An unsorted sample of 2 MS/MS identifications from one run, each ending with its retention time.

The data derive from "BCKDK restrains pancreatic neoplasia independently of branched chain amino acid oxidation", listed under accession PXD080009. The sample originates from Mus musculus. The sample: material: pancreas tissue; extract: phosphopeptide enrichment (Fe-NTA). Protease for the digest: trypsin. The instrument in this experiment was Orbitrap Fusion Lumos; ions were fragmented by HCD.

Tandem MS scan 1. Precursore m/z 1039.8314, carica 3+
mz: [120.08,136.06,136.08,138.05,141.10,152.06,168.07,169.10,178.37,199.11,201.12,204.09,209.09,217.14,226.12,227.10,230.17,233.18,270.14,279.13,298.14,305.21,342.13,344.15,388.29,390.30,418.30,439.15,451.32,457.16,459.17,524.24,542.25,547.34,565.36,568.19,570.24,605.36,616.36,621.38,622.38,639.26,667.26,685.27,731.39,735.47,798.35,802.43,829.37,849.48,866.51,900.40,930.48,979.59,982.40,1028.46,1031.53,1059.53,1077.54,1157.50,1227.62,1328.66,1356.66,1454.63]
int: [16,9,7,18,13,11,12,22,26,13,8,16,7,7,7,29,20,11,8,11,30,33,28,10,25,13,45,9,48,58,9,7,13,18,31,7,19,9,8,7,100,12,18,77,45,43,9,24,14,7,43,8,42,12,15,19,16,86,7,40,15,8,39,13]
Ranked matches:
1. (tmtpro)-IES(ph)DAQEPAEPEDDLDIMLGNK(tmtpro) (0.99)
Matched peaks:
ion	m/z
int(PA-CO)	141.10
int(PA)	169.10
int(EP-CO)	199.11
int(EP-H2O)	209.09
int(EP)	227.10
int(EPA)	298.14
cleaved tag	305.21
int(PED)	342.13
int(DDL)	344.15
a1	390.30
b1	418.30
y1	451.32
int(PEDD)	457.16
int(DDLD)	459.17
int(PAEPE)	524.24
b2	547.34
y2	565.36
int(PEDDL)	570.24
y3-NH3	605.36
b3-H3PO4	616.36
y3	622.38
int(PAEPED)	639.26
int(PEDDLD)	685.27
b4-H3PO4	731.39
y4	735.47
b5-H3PO4	802.43
b4	829.37
y5-NH3	849.48
y5	866.51
b5	900.40
b6-H3PO4	930.48
y6	979.59
b6	1028.46
b7-H3PO4	1059.53
b7	1157.50
b9-H3PO4	1227.62
b10-H3PO4	1356.66
b10	1454.63
Recorded at 148.2 min

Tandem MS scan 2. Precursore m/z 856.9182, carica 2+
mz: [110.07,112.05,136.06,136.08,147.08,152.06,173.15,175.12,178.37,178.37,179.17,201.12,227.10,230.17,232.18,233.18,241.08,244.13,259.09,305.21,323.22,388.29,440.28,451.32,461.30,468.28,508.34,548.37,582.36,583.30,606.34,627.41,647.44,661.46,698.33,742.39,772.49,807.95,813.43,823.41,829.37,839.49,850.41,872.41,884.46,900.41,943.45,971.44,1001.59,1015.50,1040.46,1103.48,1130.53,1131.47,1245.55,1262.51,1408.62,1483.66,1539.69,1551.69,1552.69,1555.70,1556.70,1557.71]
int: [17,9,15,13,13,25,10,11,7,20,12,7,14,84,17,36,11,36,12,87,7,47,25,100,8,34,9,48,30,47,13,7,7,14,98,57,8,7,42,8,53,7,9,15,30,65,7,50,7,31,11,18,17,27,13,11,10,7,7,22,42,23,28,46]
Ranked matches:
1. (tmtpro)-YDDMAAC(cam)MK(tmtpro) (0.99)
Matched peaks:
ion	m/z
immonium Y	136.08
cleaved tag	305.21
a1	440.28
y1	451.32
b1	468.28
y2	582.36
b2	583.30
b3	698.33
y3	742.39
y4	813.43
b4	829.37
a5	872.41
y5	884.46
b5	900.41
a6	943.45
b6	971.44
y6	1015.50
a7	1103.48
y7	1130.53
b7	1131.47
y8	1245.55
b8	1262.51
Recorded at 88.1 min